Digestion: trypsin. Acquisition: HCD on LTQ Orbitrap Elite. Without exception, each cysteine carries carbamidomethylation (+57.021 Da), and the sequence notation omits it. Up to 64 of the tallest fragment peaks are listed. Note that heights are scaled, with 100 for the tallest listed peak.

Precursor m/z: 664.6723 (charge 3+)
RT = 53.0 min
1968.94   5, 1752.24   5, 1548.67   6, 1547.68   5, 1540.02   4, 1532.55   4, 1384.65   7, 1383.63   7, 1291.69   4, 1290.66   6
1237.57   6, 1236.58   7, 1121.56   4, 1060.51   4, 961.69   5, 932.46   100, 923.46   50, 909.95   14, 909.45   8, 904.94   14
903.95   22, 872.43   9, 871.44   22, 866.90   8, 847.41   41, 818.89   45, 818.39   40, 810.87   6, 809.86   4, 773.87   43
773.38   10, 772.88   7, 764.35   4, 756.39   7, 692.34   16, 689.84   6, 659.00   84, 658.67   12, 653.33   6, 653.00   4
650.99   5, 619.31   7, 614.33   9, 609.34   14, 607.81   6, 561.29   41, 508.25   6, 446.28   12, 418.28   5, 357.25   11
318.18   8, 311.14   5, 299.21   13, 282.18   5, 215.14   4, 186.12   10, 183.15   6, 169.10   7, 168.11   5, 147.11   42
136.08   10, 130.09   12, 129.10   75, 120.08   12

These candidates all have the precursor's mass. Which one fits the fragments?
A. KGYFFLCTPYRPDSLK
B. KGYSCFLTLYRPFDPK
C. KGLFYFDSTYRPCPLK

The answer is C, KGLFYFDSTYRPCPLK. Matched b and y ion counts: 7 for A, 5 for B and 19 for C.

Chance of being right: 99%
Annotation:
* 120.08 = F immonium
* 129.10 = y1-H2O
* 130.09 = y1-NH3
* 136.08 = Y immonium
* 147.11 = y1
* 168.11 = b2-H2O
* 169.10 = b2-NH3
* 186.12 = b2
* 282.18 = b3-NH3
* 299.21 = b3
* 311.14 = internal FY
* 318.18 = internal GLF
* 357.25 = y3
* 418.28 = a4
* 446.28 = b4
* 508.25 = internal STYR
* 561.29 = y9++
* 609.34 = b5
* 614.33 = y5
* 658.67 = p-H2O+++
* 659.00 = p-NH3+++
* 689.84 = b11++
* 692.34 = y11++
* 773.87 = y12++
* 809.86 = b13-NH3++
* 818.39 = b13++
* 818.89 = b13++ iso1
* 847.41 = y13++
* 866.90 = b14++
* 871.44 = b7
* 903.95 = y14++
* 923.46 = b15++
* 932.46 = y15++
* 1121.56 = y9